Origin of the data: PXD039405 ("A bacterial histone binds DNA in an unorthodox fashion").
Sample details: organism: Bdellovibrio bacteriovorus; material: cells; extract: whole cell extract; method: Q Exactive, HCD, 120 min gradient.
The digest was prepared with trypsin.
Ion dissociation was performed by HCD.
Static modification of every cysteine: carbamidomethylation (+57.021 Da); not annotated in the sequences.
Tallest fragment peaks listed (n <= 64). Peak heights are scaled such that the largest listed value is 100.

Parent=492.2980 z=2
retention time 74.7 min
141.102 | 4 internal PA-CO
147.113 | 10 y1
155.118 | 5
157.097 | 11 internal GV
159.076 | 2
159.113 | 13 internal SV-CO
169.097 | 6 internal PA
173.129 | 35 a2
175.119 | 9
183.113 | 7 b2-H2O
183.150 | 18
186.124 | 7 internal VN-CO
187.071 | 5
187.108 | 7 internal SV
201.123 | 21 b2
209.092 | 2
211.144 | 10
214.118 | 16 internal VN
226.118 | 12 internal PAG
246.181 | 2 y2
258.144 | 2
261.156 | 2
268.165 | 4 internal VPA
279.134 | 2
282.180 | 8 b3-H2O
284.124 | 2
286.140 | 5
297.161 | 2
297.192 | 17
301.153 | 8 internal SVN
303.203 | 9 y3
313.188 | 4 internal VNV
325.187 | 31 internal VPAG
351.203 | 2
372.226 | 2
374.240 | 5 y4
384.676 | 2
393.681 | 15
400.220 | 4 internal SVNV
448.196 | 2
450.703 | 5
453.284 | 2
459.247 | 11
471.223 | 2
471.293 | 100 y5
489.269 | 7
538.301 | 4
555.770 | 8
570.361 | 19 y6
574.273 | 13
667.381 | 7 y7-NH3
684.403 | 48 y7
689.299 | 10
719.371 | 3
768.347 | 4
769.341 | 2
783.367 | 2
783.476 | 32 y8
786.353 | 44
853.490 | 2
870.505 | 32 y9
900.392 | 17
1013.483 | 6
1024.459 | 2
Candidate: LSVNVPAGVK
Match probability: 0.99
Modified residues: none | Cleavages seen: 9 of 9 | Neutral mass: 982.581 Da | Stretches of unproven order: none